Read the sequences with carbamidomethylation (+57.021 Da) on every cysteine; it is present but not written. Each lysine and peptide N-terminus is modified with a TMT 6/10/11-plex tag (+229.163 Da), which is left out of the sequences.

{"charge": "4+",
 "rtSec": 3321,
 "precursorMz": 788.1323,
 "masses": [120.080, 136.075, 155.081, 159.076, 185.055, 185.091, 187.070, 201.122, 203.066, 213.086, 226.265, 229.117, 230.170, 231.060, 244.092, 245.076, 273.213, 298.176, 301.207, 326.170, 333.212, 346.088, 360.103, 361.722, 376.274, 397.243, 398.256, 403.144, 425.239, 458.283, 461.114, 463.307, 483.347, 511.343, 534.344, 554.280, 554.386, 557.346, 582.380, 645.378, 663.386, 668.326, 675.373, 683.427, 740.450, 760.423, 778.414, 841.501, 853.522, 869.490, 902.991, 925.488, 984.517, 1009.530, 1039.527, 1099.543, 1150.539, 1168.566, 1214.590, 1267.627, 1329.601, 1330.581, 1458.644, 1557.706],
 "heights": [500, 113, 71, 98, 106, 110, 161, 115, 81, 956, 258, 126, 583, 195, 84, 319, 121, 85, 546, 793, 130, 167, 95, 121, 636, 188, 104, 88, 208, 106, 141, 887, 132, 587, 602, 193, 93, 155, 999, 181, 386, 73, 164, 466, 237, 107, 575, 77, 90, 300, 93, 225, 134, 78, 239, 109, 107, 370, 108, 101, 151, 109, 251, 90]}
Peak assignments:
  376.27 y1 +K
  463.31 y2 +S
  534.34 y3 +A
  663.39 y4 +E
  778.41 y5 +D
  925.49 y6 +F
  1039.53 y7 +N
  1168.57 y8 +E
  1267.63 y9 +V
  301.21 b1 +A
  398.26 b2 +P
  511.34 b3 +L
  582.38 b4 +A
  683.43 b5 +T
  740.45 b6 +G
  869.49 b7 +E
  984.52 b8 +D
  1099.54 b9 +D
  1329.60 b11 +DD
  1458.64 b12 +E
  1557.71 b13 +V
  645.38 y4-H2O
  273.21 a1
  483.35 a3
  554.39 a4
  841.50 a7
  159.08 int TG
  185.09 int PD-CO
  187.07 int GE
  201.12 int EV-CO
  203.07 int DD-CO
  213.09 int PD
  229.12 int EV
  231.06 int DD
  244.09 int EN
  245.08 int ED
  326.17 int EVP
  346.09 int DDD
  360.10 int EDD
  403.14 int TGED
  425.24 int VPDL
  461.11 int DDDD
  554.28 int PDLVE
  668.33 int PDLVEN
  120.08 immonium F
  230.17 tag ion
Sequence: APLATGEDDDDEVPDLVENFDEASK
Confidence: 99%
Precursor error: +0.7 ppm | Bond coverage: 21 of 24 | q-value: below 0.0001 | From protein: Transcription factor BTF3 (BTF3, P20290) | Residues: 178-202 | Protein's organism: Homo sapiens | Neutral mass: 3148.500 Da

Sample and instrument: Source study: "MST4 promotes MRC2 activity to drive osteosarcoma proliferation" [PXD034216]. The sample was taken from Homo sapiens. Recorded for this sample: strain: SaOS-2; material: osteosarcoma cells; tmt mix: MST4 overexpression and empty vector control, three replicates each. The protease here was trypsin. Spectra were recorded on Orbitrap Fusion using HCD fragmentation.